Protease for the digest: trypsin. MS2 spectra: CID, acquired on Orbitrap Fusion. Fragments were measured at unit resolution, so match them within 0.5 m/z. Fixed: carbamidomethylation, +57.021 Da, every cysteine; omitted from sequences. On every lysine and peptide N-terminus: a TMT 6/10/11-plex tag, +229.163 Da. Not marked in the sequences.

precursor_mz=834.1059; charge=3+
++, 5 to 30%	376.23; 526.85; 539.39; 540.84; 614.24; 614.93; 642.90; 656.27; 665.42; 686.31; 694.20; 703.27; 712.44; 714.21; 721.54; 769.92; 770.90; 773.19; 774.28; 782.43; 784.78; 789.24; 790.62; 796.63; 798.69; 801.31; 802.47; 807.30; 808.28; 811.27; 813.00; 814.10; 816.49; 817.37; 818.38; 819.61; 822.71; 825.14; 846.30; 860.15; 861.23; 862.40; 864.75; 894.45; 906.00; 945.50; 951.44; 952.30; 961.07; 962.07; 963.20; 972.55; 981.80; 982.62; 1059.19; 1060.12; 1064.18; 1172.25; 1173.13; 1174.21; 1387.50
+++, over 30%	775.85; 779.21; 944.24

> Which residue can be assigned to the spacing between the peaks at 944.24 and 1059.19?
Subtraction gives 114.95, which matches the residue mass of aspartate (D) (115.03).

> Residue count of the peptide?
A total of 17 residues.

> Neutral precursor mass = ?
2499.296 Da. Working: subtract the proton mass 1.00728 from the m/z, then multiply by 3.

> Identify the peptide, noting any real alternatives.
* FRPSEPHFTLDGNSFYK: very high

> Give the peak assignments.
y1 at 376.23; b7^2 at 540.84; b8^2 at 614.24; y3 at 686.31; b10^2 at 721.54; b11-H2O^2 at 769.92; y4 at 773.19; y4+i at 774.28; y11^2 or b11^2 at 779.21; b12^2 at 807.30; b5 at 846.30; b13^2 at 864.75; y6 at 944.24; b15^2 at 981.80; y7 at 1059.19; y7+i at 1060.12; y8 at 1172.25